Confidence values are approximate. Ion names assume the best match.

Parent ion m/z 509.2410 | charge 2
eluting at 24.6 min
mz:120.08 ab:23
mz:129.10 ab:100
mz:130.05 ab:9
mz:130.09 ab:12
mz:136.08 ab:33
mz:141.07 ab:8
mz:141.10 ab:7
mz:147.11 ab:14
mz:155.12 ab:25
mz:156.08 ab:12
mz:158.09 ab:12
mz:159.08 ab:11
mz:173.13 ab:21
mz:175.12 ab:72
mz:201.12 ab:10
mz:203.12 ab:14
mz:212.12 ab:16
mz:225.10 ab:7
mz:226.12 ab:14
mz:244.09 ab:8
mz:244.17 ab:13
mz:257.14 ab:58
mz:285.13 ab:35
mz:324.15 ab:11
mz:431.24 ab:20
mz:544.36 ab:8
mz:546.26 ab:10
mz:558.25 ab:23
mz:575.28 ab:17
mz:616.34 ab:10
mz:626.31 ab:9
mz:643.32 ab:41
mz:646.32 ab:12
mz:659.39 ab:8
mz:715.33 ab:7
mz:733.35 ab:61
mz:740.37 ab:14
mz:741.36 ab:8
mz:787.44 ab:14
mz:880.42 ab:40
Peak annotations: imm(F) (120.08) | int SA-18 (141.07) | y1-17 (158.09) | int SA (159.08) | y1 (175.12) | a2 (257.14) | b2 (285.13) | y5-17 (558.25) | y5 (575.28) | y6 (646.32) | y7-18 (715.33) | y7 (733.35) | y8 (880.42)
Putative IDs:
#1 HFSAPSSER, secure, 99%
Modifications: none
Formula: C43H64N14O15
Calculated monoisotopic mass: 1016.4676 Da
Error: -0.1 ppm
Bond coverage: 5 of 8
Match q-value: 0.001
Cleavage: one end was not made by the enzyme

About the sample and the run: The sample: material: conidial surface peptides (trypsin shaving); medium: potato dextrose agar. The digesting enzyme was trypsin. Analysis was carried out on Q Exactive HF.